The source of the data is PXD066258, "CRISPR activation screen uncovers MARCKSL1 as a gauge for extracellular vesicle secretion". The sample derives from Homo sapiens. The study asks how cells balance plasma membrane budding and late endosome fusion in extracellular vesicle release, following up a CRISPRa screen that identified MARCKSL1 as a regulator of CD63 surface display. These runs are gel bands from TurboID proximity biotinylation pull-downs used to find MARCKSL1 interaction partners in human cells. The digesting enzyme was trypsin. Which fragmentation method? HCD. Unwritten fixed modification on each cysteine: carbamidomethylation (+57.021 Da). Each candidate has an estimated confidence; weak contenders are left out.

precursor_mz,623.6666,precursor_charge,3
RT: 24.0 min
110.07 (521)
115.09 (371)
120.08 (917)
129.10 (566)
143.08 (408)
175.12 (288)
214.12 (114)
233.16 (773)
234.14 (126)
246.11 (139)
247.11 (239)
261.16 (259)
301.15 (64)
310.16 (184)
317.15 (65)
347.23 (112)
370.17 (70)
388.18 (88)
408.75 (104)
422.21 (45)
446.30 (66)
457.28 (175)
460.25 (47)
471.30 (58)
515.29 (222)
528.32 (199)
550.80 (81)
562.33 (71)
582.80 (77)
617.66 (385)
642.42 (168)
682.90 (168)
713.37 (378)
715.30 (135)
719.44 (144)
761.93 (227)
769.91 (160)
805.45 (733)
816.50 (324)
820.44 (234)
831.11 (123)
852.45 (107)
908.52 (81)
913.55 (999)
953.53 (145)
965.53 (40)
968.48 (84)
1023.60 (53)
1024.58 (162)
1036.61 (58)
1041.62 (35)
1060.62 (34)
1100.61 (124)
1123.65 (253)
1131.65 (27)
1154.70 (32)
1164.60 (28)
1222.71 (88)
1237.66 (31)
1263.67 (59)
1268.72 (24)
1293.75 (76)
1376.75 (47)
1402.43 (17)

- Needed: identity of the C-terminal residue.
  K, that is, lysine.

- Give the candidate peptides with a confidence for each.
  AAASGNENIQPPPLAYKK - 0.99

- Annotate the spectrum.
  115.09,a2
129.10,y1-H2O
143.08,b2
214.12,b3
301.15,b4
408.75,y7++
457.28,y8++
617.66,precursor-H2O+++
715.30,b8
719.44,y6
816.50,y7
913.55,y8
1024.58,y9-NH3
1041.62,y9
1154.70,y10
1268.72,y11

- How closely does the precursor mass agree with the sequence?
  Theoretical m/z 623.6670; mass error -0.7 ppm.

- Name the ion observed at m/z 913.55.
  m/z 913.55 is labelled y8, which refers to the last 8 residues (PPPLAYKK), charge 1+.

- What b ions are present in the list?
  b2, b3, b4 and b8.

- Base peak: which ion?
  m/z 913.55, ion y8, the last 8 residues (PPPLAYKK), charge 1+.